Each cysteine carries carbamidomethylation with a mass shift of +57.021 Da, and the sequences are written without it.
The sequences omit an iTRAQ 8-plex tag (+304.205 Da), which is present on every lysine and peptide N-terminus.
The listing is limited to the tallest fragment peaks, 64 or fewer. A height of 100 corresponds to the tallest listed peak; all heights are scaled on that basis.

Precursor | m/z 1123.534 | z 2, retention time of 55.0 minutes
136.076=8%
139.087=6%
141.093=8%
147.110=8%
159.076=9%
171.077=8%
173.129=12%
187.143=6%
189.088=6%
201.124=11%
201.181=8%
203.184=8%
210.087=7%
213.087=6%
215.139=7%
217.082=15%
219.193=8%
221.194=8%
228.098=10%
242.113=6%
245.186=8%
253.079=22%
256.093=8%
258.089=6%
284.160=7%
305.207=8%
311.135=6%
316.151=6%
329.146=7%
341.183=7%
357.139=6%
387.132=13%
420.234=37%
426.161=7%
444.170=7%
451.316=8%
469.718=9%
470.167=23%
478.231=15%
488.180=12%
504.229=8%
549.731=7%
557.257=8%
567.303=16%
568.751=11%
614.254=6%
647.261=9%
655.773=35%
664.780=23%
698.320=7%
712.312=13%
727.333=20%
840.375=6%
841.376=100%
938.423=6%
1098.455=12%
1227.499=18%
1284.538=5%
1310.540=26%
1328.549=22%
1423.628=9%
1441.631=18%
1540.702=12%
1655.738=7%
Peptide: DFCNPCETIVDTGTSLI (prob. 75%) or DFCNPCETIVDTGTSLL (prob. 25%)
Neutral mass: 2245.053 Da
Ion assignments for the first candidate:
| m/z | ion |
|---|---|
| 245.186 | y2 |
| 316.151 | int VDT |
| 387.132 | int PCE |
| 420.234 | b1 |
| 488.180 | int PCET |
| 567.303 | b2 |
| 727.333 | b3 |
| 841.376 | b4 |
| 938.423 | b5 |
| 1098.455 | b6 |
| 1227.499 | b7 |
| 1310.540 | b8-H2O |
| 1328.549 | b8 |
| 1423.628 | b9-H2O |
| 1441.631 | b9 |
| 1540.702 | b10 |
| 1655.738 | b11 |

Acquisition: Biological source: Penaeus vannamei. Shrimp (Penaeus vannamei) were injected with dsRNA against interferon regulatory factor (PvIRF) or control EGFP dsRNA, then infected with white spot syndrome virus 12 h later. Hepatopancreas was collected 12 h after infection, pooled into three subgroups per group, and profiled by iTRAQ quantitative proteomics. Protein cleavage by trypsin. Run on Q Exactive HF.